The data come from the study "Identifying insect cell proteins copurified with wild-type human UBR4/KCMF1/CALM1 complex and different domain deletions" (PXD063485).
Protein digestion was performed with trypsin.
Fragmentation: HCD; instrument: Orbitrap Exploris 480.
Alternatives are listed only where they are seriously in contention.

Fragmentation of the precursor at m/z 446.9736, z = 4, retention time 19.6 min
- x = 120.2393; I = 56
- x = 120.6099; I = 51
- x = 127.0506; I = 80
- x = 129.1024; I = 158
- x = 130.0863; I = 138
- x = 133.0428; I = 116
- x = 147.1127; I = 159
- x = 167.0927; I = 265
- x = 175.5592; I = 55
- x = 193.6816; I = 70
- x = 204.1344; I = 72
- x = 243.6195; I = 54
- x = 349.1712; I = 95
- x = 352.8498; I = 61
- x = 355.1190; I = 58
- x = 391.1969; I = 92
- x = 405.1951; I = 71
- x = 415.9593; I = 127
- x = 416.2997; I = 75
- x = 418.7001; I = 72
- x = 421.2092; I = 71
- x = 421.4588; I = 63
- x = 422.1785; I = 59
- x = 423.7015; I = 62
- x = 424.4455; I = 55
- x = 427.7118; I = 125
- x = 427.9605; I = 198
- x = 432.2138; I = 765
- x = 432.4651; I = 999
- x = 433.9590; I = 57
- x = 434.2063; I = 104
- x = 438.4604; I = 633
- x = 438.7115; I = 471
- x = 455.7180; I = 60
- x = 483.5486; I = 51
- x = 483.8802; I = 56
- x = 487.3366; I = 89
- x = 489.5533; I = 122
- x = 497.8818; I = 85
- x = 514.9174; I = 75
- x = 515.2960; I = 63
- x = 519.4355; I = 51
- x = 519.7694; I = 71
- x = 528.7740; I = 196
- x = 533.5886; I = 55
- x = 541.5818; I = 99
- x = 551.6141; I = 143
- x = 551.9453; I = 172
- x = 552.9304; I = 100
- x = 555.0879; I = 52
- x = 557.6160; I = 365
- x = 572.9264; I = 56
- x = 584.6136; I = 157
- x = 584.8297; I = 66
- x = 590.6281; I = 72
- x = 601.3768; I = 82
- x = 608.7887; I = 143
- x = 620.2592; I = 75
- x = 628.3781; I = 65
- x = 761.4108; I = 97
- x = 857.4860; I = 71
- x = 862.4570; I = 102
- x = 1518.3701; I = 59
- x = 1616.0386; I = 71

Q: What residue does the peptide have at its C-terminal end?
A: Lysine, symbol K.

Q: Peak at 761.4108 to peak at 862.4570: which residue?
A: A residue mass of 101.0477, that of threonine (T), matches the observed gap of 101.0462.

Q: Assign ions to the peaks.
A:
147.1127: y1
416.2997: y3
487.3366: y4
601.3768: y5
761.4108: y6
862.4570: y7
528.7740: y8++
352.8498: y8+++
608.7887: y9++
557.6160: y14+++
129.1024: y1-H2O
130.0863: y1-NH3
519.7694: y8-H2O++
133.0428: Imm-C(cam)

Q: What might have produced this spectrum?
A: NGGRALC(cam)H(cam)TC(cam)NARIK [0.90]

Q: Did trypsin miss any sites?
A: Total missed: 2 (after R4 and R13).

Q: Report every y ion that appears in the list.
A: y1, y3, y4, y5, y6, y7, y8, y9 and y14.

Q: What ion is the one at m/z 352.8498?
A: Ion y8+++ is the peak at m/z 352.8498: the last 8 residues (HTCNARIK), charge 3+.